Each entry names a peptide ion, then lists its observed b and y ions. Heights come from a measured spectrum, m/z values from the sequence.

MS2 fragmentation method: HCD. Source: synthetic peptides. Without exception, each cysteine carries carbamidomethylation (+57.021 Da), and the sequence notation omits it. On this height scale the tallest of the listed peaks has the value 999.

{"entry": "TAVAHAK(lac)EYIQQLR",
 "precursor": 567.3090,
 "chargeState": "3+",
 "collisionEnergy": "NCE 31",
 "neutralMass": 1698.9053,
 "peaks": [[173.092,700,"b2"],[175.119,320,"y1"],[272.160,139,"b3"],[272.664,22,"y4^2"],[288.203,164,"y2"],[329.206,61,"y5^2"],[343.198,11,"b4"],[376.208,54,"b7^2"],[416.262,285,"y3"],[440.730,80,"b8^2"],[475.259,3,"y7^2"],[480.257,103,"b5"],[522.261,62,"b9^2"],[544.320,999,"y4"],[551.294,111,"b6"],[610.835,5,"y9^2"],[642.833,7,"b11^2"],[657.404,398,"y5"],[679.365,434,"y10^2"],[706.862,39,"b12^2"],[714.883,102,"y11^2"],[751.410,155,"b7"],[763.404,24,"b13^2"],[764.418,416,"y12^2"],[799.936,197,"y13^2"],[820.468,254,"y6"],[880.452,419,"b8"],[949.510,211,"y7"],[1043.516,189,"b9"],[1149.626,172,"y8"],[1156.600,27,"b10"],[1220.663,191,"y9"],[1284.658,1,"b11"],[1357.722,8,"y10"],[1428.759,3,"y11"]]}

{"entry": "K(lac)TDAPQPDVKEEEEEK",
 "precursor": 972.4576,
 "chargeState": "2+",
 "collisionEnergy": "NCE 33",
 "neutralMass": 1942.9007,
 "peaks": [[147.113,92,"y1"],[276.155,86,"y2"],[302.171,333,"b2"],[405.198,33,"y3"],[417.198,879,"b3"],[488.235,353,"b4"],[534.241,77,"y4"],[585.288,22,"b5"],[616.288,59,"y10^2"],[663.283,101,"y5"],[680.317,42,"y11^2"],[713.346,44,"b6"],[728.844,111,"y12^2"],[764.362,92,"y13^2"],[792.326,189,"y6"],[872.400,20,"y15^2"],[920.421,210,"y7"],[1019.489,268,"y8"],[1024.495,26,"b9"],[1134.516,45,"y9"],[1231.569,999,"y10"],[1359.627,31,"y11"],[1456.680,629,"y12"],[1527.717,72,"y13"],[1642.744,82,"y14"]]}

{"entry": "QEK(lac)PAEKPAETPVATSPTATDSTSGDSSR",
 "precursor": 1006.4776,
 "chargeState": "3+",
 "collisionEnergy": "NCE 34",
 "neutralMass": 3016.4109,
 "peaks": [[175.119,220,"y1"],[258.108,115,"b2"],[349.183,199,"y3"],[458.225,251,"b3"],[608.263,49,"y6"],[641.281,212,"y13^2"],[709.311,72,"y7"],[755.357,73,"b6"],[796.343,302,"y8"],[825.423,44,"b15^2"],[911.370,276,"y9"],[1012.418,308,"y10"],[1083.455,219,"y11"],[1184.503,207,"y12"],[1281.555,999,"y13"],[1368.587,312,"y14"],[1469.635,218,"y15"],[1540.672,158,"y16"],[1736.793,51,"y18"]]}

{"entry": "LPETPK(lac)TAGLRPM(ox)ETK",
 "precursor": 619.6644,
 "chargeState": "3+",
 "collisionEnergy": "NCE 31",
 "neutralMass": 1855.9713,
 "peaks": [[147.113,425,"y1"],[189.105,8,"y3^2"],[211.144,262,"b2"],[248.160,386,"y2"],[340.187,60,"b3"],[377.203,98,"y3"],[420.229,38,"b7^2"],[441.234,96,"b4"],[445.742,16,"y7^2"],[474.253,42,"y8^2"],[509.771,38,"y9^2"],[538.287,59,"b5"],[560.295,148,"y10^2"],[621.291,104,"y5"],[660.353,79,"y11^2"],[708.879,999,"y12^2"],[759.403,751,"y13^2"],[805.416,54,"b14^2"],[823.925,412,"y14^2"],[839.451,14,"b7"],[872.451,190,"y15^2"],[890.476,8,"y7"],[947.498,116,"y8"],[1018.535,79,"y9"],[1119.583,144,"y10"],[1416.752,43,"y12"],[1517.799,13,"y13"]]}

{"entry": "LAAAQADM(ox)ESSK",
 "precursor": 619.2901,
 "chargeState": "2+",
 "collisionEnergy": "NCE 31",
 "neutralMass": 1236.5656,
 "peaks": [[147.113,152,"y1"],[185.128,999,"b2"],[234.145,131,"y2"],[256.166,540,"b3"],[321.177,151,"y3"],[327.203,127,"b4"],[356.645,12,"y6^2"],[450.219,17,"y4"],[455.261,25,"b5"],[491.711,32,"y9^2"],[597.255,193,"y5"],[712.282,223,"y6"],[783.319,589,"y7"],[911.378,314,"y8"],[982.415,186,"y9"],[1053.452,286,"y10"],[1124.489,34,"y11"]]}

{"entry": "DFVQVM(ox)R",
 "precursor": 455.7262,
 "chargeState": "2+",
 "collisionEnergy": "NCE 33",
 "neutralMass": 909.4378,
 "peaks": [[175.119,315,"y1"],[263.103,982,"b2"],[275.144,18,"y4^2"],[322.154,153,"y2"],[324.679,36,"y5^2"],[362.171,70,"b3"],[421.223,547,"y3"],[490.230,11,"b4"],[549.281,999,"y4"],[648.350,697,"y5"]]}

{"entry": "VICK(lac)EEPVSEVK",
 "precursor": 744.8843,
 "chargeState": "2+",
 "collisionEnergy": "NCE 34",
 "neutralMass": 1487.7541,
 "peaks": [[147.113,398,"y1"],[213.160,277,"b2"],[246.181,185,"y2"],[375.224,87,"y3"],[462.256,348,"y4"],[622.297,76,"b10^2"],[658.377,999,"y6"],[671.832,83,"b11^2"],[787.420,401,"y7"],[916.462,810,"y8"],[1116.578,692,"y9"],[1243.588,73,"b10"]]}

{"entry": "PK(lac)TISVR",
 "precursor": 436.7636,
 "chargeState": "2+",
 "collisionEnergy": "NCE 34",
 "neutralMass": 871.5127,
 "peaks": [[175.119,301,"y1"],[274.187,26,"y2"],[298.176,180,"b2"],[361.219,100,"y3"],[388.237,31,"y6^2"],[399.224,72,"b3"],[474.303,169,"y4"],[512.308,11,"b4"],[575.351,999,"y5"],[599.340,17,"b5"],[775.467,760,"y6"]]}

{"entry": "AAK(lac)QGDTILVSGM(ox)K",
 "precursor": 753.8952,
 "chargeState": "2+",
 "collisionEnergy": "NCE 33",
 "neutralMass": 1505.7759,
 "peaks": [[143.081,159,"b2"],[147.113,132,"y1"],[294.148,90,"y2"],[343.198,999,"b3"],[351.170,180,"y3"],[429.222,43,"b8^2"],[438.202,674,"y4"],[471.256,68,"b4"],[537.270,260,"y5"],[650.354,269,"y6"],[682.858,62,"y12^2"],[744.352,50,"b7"],[763.438,92,"y7"],[864.486,111,"y8"],[979.513,102,"y9"],[1036.534,635,"y10"],[1164.593,319,"y11"]]}

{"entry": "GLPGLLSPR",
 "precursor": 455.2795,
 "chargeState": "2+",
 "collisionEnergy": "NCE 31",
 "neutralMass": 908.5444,
 "peaks": [[171.113,84,"b2"],[175.119,102,"y1"],[268.166,171,"b3"],[272.172,99,"y2"],[293.190,10,"y5^2"],[325.187,24,"b4"],[359.204,138,"y3"],[370.227,999,"y7^2"],[438.271,51,"b5"],[472.288,305,"y4"],[551.355,16,"b6"],[585.372,161,"y5"],[638.387,1,"b7"],[642.393,464,"y6"],[739.446,332,"y7"]]}

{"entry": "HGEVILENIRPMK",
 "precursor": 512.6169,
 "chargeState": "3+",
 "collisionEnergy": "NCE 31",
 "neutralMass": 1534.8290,
 "peaks": [[147.113,665,"y1"],[195.088,366,"b2"],[212.103,18,"b4^2"],[324.130,133,"b3"],[375.206,56,"y3"],[379.721,270,"y6^2"],[389.708,25,"b7^2"],[423.199,999,"b4"],[500.784,87,"y8^2"],[531.307,246,"y4"],[536.283,895,"b5"],[581.322,117,"b10^2"],[644.391,148,"y5"],[649.367,230,"b6"],[671.382,627,"y11^2"],[695.369,331,"b12^2"],[699.892,152,"y12^2"],[758.434,525,"y6"],[778.409,152,"b7"],[887.477,643,"y7"],[892.452,92,"b8"],[1000.561,185,"y8"],[1113.645,38,"y9"]]}

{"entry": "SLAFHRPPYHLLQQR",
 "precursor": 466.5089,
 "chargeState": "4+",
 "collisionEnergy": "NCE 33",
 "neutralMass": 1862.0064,
 "peaks": [[175.119,449,"y1"],[201.123,410,"b2"],[303.178,101,"y2"],[352.198,57,"y8^3"],[397.735,357,"y6^2"],[431.236,425,"y3"],[482.269,444,"y11^3"],[527.793,125,"y8^2"],[531.292,307,"y12^3"],[544.320,933,"y4"],[554.971,570,"y13^3"],[576.320,367,"y9^2"],[592.665,55,"y14^3"],[603.812,69,"b10^2"],[654.370,434,"y10^2"],[657.404,996,"y5"],[722.900,999,"y11^2"],[794.463,225,"y6"],[796.434,142,"y12^2"],[831.952,61,"y13^2"],[1054.579,66,"y8"],[1151.632,198,"y9"]]}

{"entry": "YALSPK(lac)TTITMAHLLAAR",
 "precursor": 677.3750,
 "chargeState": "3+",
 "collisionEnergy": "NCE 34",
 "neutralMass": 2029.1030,
 "peaks": [[175.119,260,"y1"],[235.108,999,"b2"],[246.156,53,"y2"],[317.193,137,"y3"],[340.714,73,"y6^2"],[348.192,166,"b3"],[376.232,32,"y7^2"],[430.277,209,"y4"],[435.224,78,"b4"],[441.753,20,"y8^2"],[492.276,42,"y9^2"],[543.361,225,"y5"],[548.818,31,"y10^2"],[599.342,67,"y11^2"],[649.866,130,"y12^2"],[680.420,310,"y6"],[749.924,100,"y13^2"],[751.457,269,"y7"],[798.451,454,"y14^2"],[841.967,103,"y15^2"],[882.498,241,"y8"],[983.545,719,"y9"],[1096.630,291,"y10"],[1197.677,414,"y11"],[1298.725,686,"y12"],[1498.841,76,"y13"]]}

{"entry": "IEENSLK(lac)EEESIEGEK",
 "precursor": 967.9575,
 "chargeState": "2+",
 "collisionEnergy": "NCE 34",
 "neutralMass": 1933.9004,
 "peaks": [[147.113,378,"y1"],[243.134,999,"b2"],[276.155,133,"y2"],[333.177,679,"y3"],[372.177,262,"b3"],[462.219,780,"y4"],[575.304,123,"y5"],[662.336,200,"y6"],[791.378,287,"y7"],[920.421,483,"y8"],[1049.463,907,"y9"],[1249.579,617,"y10"],[1362.663,169,"y11"]]}